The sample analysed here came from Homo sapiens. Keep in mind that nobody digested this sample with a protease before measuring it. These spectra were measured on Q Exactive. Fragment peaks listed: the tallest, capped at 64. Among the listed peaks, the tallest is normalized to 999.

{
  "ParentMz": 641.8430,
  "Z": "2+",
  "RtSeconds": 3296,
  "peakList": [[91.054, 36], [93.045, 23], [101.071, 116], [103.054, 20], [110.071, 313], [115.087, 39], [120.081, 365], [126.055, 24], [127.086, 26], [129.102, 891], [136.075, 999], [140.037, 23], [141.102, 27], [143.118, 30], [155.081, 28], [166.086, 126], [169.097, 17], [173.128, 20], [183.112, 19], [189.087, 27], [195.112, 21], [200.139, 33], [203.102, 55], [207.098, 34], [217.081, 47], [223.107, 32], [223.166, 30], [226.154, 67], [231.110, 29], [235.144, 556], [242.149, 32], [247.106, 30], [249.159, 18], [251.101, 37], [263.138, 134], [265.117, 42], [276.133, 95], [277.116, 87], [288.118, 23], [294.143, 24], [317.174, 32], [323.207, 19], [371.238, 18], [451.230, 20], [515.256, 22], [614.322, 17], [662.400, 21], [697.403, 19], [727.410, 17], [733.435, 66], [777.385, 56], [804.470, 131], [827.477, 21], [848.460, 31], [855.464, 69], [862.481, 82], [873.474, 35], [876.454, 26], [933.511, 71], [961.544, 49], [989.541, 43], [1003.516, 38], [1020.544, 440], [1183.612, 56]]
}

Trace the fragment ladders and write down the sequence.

A neutral mass of 1281.671 Da follows from the precursor at m/z 641.8430 with charge 2+.

y ions in order from the C-terminus, measured from water plus a proton (19.018):
y1 166.086: +147.068 = F
y2 294.143: +128.057 = Q
y? 662.400: +368.257 = an unread stretch
y? 733.435: +71.035 = A
y? 804.470: +71.035 = A
y? 933.511: +129.041 = E
y? 1020.544: +87.033 = S
y? 1183.612: +163.068 = Y
Step from the last y ion to MH+: 99.07 = V

Here is the b series, read from the N-terminus and starting from a proton (1.007):
b2 263.138: +262.131 = maybe V + Y; order not shown
b? 777.385: +514.247 = an unread stretch
b? 876.454: +99.069 = V
b? 989.541: +113.087 = L/I
End of the b ladder to MH+ - H2O: 275.13 = maybe F + Q, or K + M(+15.99); order not shown

Between the cleavages of b 777.385 and y 662.400, by the precursor mass: 156.10 = R

Assigned peptide VYSEAARVLQF, theoretical mass 1281.672 Da. The mass differences alone cannot distinguish L from I.

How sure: 99%
Labelled peaks:
136.075 → immonium Y
235.144 → a2+
1020.544 → y9+
120.081 → immonium F
263.138 → b2+
804.470 → y7+
166.086 → y1+
101.071 → immonium Q
276.133 → y2-H2O+
277.116 → y2-NH3+
933.511 → y8+
733.435 → y6+
777.385 → b7+
1183.612 → y10+
961.544 → a9+
217.081 → int. SE
989.541 → b9+
1003.516 → y9-NH3+
251.101 → int. YS
223.107 → int. YS-CO
242.149 → int. LQ
848.460 → a8+
189.087 → int. SE-CO
876.454 → b8+
294.143 → y2+
288.118 → int. SEA
662.400 → y5+